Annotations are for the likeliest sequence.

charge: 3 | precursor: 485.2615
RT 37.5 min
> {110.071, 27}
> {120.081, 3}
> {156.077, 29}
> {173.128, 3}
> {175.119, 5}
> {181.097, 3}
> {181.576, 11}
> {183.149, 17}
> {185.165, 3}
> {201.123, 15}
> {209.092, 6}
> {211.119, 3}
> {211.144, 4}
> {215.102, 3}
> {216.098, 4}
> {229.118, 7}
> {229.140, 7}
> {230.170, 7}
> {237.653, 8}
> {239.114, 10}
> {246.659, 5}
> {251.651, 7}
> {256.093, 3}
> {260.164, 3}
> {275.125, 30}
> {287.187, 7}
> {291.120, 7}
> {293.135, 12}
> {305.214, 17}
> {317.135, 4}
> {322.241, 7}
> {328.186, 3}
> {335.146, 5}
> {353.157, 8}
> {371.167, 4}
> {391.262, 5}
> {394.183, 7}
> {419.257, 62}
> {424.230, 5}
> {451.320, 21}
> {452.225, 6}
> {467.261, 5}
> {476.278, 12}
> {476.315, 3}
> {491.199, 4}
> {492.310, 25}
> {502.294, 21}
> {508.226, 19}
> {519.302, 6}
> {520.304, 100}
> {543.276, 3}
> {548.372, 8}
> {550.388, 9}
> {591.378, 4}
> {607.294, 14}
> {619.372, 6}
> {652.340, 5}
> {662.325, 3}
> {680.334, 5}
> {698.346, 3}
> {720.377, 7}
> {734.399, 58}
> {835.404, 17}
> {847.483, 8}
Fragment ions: 520.30: b2+; 419.26: b1+; 734.40: b4+; 275.13: y2-H2O+; 156.08: y1+; 110.07: imm H; 492.31: a2+; 502.29: b2-H2O+; 508.23: y4+; 305.21: intact tag; 835.40: y7+; 201.12: internal TV; 607.29: y5+; 293.14: y2+; 239.11: internal TH; 847.48: b5+; 353.16: internal NTH; 720.38: y6+; 394.18: y3+; 229.12: internal DL; 452.23: internal VNTH; 619.37: b3+; 391.26: a1+; 335.15: internal NTH-H2O; 491.20: y4-NH3+; 591.38: a3+; 216.10: internal NT; 215.10: internal VD; 211.12: internal TH-CO; 173.13: internal TV-CO; 328.19: internal VDL
Candidate: (+304.21)-NTVDLVNTHH - 99%
Molecular formula: C56[13C]7H101N17[15N]2O20; Monoisotopic mass: 1452.7646 Da; From protein: Serine/threonine-protein phosphatase 6 regulatory subunit 1 (Ppp6r1, Q7TSI3); Position in protein: 517-526; Organism: Mus musculus; Precursor neutral mass: 1452.763 Da; Peptide ends: one end was not made by the enzyme; Order not fixed by the main ion series: none

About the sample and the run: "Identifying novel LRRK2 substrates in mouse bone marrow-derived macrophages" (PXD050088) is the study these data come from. The sample was taken from Mus musculus. Sample details: material: bone marrow-derived macrophages. Protease for the digest: trypsin. MS instrument: Orbitrap Eclipse | fragmentation: HCD.